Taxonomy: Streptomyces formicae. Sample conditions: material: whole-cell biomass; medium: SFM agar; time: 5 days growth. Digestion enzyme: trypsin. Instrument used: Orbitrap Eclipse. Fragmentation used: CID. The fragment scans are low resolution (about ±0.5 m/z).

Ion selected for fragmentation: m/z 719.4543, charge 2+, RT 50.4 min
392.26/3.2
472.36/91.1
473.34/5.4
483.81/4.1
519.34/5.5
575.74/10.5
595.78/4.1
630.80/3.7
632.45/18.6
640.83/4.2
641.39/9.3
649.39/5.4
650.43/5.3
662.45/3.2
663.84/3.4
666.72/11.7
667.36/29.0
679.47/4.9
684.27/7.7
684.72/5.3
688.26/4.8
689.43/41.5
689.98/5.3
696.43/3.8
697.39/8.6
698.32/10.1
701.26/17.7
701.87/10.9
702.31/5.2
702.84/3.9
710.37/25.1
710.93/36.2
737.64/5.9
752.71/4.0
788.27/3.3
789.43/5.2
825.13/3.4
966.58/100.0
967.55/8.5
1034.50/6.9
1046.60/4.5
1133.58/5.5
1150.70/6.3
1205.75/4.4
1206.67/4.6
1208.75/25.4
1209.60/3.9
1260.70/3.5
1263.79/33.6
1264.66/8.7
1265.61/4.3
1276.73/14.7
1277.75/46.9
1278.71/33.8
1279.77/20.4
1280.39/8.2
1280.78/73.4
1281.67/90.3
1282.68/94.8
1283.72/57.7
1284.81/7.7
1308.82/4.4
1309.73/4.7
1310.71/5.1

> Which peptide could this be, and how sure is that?
[+304.2071]-K[+304.2071]NDAILR [good]

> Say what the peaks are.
{"472.36": "y4", "473.34": "y4 M+1", "632.45": "b6^2", "701.26": "y6", "710.93": "precursor-H2O^2", "737.64": "b1", "966.58": "b3", "967.55": "b3 M+1", "1150.70": "b5", "1263.79": "b6", "1264.66": "b6 M+1"}

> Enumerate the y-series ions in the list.
y4 and y6.

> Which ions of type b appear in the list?
b1, b3, b5 and b6.